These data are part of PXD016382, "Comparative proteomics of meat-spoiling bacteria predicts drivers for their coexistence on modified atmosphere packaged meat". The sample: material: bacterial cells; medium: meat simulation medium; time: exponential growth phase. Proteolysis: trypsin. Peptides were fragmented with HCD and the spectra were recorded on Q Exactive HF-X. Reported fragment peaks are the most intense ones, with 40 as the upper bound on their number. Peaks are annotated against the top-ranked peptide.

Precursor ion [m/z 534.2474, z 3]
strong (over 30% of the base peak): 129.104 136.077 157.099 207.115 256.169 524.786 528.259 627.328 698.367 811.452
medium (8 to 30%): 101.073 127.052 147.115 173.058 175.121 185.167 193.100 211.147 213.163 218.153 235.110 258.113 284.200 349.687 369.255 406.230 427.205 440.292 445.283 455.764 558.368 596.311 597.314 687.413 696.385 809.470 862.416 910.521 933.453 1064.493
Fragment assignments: 101.073 (Imm-Q) | 129.104 (y1-H2O+) | 136.077 (Imm-Y) | 147.115 (y1+) | 207.115 (a2+) | 235.110 (b2+) | 862.416 (y7+) | 933.453 (y8+) | 1064.493 (y9+)
Assignment: AYSSQMASFQDHTK
Probability correct: 0.90
Lower-ranked matches: none found
Elemental formula: C68H101N19O24S; Calculated mass: 1599.6988 Da; Matched intensity: 23%; Cleavages seen: 5 of 13; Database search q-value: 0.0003; Observed mass: 1599.720 Da; Residues the ladder does not order: A1-Y2, S3-Q5, S8-T13
Probable co-eluting peptide: GVVLAVTHDR [z=2] - 157.099 (b2+) | 175.121 (y1+) | 256.169 (b3+) | 369.255 (b4+) | 440.292 (b5+) | 528.259 (y4+) | 627.328 (y5+) | 698.367 (y6+) | 811.452 (y7+) | 910.521 (y8+)